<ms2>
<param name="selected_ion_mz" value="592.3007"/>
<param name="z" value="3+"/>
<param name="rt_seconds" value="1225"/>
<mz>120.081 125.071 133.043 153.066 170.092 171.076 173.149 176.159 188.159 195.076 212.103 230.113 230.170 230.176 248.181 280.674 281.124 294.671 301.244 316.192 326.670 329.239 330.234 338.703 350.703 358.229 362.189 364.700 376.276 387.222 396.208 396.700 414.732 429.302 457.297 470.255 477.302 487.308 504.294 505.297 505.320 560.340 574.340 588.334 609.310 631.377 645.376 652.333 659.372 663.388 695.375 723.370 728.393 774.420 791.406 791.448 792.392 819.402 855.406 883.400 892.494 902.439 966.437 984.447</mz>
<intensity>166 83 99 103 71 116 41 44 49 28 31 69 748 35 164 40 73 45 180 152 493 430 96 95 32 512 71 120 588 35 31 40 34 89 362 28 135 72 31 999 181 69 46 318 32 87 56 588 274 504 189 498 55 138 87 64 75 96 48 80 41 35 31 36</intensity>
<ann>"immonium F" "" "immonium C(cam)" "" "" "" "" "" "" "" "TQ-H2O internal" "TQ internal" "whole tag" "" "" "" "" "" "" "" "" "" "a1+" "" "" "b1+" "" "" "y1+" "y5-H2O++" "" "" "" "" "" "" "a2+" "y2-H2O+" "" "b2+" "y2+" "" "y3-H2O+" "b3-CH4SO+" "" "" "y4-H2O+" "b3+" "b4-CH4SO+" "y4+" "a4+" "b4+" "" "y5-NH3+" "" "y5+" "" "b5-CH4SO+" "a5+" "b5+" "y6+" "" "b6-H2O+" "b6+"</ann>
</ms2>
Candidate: [TMT6plex]-QFM[Oxidation]AC[Carbamidomethyl]TQASEK[TMT6plex]
Chance of being right: 99%
Formula: C69[13C]8H125N17[15N]2O24S2
Calculated monoisotopic mass: 1773.8795 Da
Share of listed intensity explained: 66%
Bond coverage: 9 of 10
Precursor neutral mass: 1773.880 Da
Order taken from the database: A8-S9

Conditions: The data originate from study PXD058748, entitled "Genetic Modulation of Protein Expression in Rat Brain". Sample species: Rattus norvegicus. Experimental condition: material: whole brain. Protease: trypsin. Acquisition details: instrument Orbitrap Fusion, fragmentation HCD.